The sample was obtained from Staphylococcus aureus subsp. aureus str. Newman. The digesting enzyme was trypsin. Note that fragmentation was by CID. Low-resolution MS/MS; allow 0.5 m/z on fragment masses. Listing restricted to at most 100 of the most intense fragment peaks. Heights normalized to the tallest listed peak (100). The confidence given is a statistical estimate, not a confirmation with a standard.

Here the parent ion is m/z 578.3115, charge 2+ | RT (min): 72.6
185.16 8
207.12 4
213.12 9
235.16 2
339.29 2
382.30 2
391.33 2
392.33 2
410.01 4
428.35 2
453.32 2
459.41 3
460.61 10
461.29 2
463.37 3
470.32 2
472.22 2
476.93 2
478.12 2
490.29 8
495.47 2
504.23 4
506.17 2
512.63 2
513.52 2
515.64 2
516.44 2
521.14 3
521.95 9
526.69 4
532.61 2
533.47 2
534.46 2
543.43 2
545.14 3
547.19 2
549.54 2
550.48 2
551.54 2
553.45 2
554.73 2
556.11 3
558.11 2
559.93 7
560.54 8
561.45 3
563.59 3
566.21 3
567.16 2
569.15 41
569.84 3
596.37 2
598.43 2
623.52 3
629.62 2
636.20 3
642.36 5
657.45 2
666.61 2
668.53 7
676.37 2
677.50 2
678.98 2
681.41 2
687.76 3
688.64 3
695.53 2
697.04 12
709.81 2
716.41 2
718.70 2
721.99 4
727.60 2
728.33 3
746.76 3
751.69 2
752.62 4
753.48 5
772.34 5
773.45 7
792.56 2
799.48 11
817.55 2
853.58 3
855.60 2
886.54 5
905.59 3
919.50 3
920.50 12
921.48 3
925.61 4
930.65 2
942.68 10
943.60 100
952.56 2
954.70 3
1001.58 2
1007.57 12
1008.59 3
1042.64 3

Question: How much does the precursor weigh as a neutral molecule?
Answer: Using (m/z − 1.00728) × 2, the mass is 1154.608 Da.

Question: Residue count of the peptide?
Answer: 11 residues long.

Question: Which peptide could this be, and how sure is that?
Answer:
  LVGSMDDVIAK(+8) 99%

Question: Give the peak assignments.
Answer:
ion	m/z
a(2)	185.16
b(2)	213.12
b(5)-H2O	470.32
y(10)++	521.95
parent-H2O++	569.15
y(6)	668.53
y(7)	799.48
b(8)	817.55
y(8)	886.54
y(9)-H2O	925.61
y(9)	943.60
y(10)	1042.64

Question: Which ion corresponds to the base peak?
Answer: m/z 943.60, ion y(9), the last 9 residues (GSMDDVIAK), charge 1+.